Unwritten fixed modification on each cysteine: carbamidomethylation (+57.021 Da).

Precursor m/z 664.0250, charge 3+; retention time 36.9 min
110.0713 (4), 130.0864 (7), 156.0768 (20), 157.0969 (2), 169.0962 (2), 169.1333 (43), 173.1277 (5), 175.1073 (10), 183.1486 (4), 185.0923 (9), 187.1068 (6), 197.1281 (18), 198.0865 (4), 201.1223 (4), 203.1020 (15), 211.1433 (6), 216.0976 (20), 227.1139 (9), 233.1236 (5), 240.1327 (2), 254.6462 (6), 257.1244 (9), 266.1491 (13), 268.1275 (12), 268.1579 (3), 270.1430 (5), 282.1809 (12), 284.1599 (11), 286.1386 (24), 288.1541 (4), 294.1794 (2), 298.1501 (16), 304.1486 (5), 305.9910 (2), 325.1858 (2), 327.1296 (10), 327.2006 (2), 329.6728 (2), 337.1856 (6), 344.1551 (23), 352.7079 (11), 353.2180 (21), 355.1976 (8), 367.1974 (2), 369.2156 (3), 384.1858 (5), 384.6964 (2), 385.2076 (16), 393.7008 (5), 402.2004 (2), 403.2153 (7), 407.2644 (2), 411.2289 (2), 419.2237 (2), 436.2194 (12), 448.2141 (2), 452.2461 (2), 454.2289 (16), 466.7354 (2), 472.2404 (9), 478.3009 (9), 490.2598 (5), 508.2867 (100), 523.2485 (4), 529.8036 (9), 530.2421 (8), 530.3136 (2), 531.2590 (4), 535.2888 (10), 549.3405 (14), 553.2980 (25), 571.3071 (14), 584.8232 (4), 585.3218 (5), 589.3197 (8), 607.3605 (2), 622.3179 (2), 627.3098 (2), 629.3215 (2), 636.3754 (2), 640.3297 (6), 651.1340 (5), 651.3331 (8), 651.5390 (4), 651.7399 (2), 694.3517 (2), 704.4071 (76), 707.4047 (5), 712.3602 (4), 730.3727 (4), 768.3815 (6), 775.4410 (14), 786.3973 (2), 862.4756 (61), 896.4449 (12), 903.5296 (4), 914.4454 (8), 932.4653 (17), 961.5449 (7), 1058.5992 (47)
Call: TTTVSVSQQPVSAPVPIAAH (confidence 99%)
Mods: none
Mass error: +0.0 ppm
Share of listed intensity explained: 77%
Bond coverage: 15 of 19
From protein: Pogo transposable element with ZNF domain (POGZ, Q7Z3K3)
Residues: 39-58
Residues whose order the peaks leave open: S5-V6, S7-Q9
Fragment annotation:
110.0713: immonium H
156.0768: y1
169.0962: internal AP
169.1333: internal PV-CO
173.1277: internal TV-CO
175.1073: a2
183.1486: internal PI-CO
185.0923: b2-H2O
187.1068: internal VS
197.1281: internal PV
198.0865: internal SQ-H2O
201.1223: internal TV
203.1020: b2
211.1433: internal PI
216.0976: internal SQ
227.1139: y2
254.6462: y5²⁺
257.1244: internal QQ
266.1491: internal PVS-H2O
270.1430: internal TVS-H2O
282.1809: internal PIA
284.1599: internal PVS
286.1386: b3-H2O
288.1541: internal TVS
294.1794: internal PVP
298.1501: y3
304.1486: b3
325.1858: internal QPV
344.1551: internal SQQ
352.7079: y7²⁺
353.2180: internal PIAA
355.1976: internal PVSA
385.2076: b4-H2O
402.2004: internal SVSQ
403.2153: b4
407.2644: internal PVPI
411.2289: y4
452.2461: internal PVSAP
472.2404: b5-H2O
478.3009: internal PVPIA
508.2867: y5
529.8036: y11²⁺
549.3405: internal PVPIAA
571.3071: b6-H2O
584.8232: y12-H2O²⁺
585.3218: y12-NH3²⁺
589.3197: b6
607.3605: y6
704.4071: y7
775.4410: y8
786.3973: b8-H2O
862.4756: y9
914.4454: b9-H2O
932.4653: b9
961.5449: y10
1058.5992: y11

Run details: Source species: Homo sapiens. Note that fragmentation was by HCD.